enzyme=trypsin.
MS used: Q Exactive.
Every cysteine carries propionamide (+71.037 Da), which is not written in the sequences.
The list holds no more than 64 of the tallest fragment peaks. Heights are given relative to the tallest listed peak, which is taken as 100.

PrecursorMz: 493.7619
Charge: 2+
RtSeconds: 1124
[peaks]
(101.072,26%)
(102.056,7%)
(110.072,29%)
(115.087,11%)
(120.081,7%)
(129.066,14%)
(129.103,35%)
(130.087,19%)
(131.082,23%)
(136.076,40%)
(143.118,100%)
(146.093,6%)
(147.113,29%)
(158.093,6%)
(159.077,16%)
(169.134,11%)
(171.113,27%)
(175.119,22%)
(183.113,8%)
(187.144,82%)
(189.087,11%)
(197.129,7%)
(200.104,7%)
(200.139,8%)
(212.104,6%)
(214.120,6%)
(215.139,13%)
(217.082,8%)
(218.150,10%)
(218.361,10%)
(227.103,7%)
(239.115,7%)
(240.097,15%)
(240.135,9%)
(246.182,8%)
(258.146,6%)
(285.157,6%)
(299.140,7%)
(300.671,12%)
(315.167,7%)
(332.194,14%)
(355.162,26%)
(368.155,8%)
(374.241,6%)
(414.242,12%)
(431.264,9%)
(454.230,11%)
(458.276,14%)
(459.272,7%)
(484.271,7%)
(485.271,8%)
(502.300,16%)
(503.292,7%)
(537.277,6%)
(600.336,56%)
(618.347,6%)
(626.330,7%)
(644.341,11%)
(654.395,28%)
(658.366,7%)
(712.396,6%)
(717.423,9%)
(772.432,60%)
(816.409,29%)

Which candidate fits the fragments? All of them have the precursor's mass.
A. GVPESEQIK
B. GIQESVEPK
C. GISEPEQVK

C; GISEPEQVK. Matching b and y ions: 1 for A, 3 for B and 9 for C.

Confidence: 99%
Labelled peaks: a2 at 143.118, y5 at 600.336, y1-H2O at 129.103, y7 at 816.409, y1 at 147.113, b2 at 171.113, imm(Q) at 101.072, PEQ internal at 355.162, y1-NH3 at 130.087, y5++ at 300.671, PEQV internal at 454.230, b3-H2O at 240.135, y4-H2O at 485.271, y2 at 246.182, imm(E) at 102.056, y4 at 503.292, y3 at 374.241, b3 at 258.146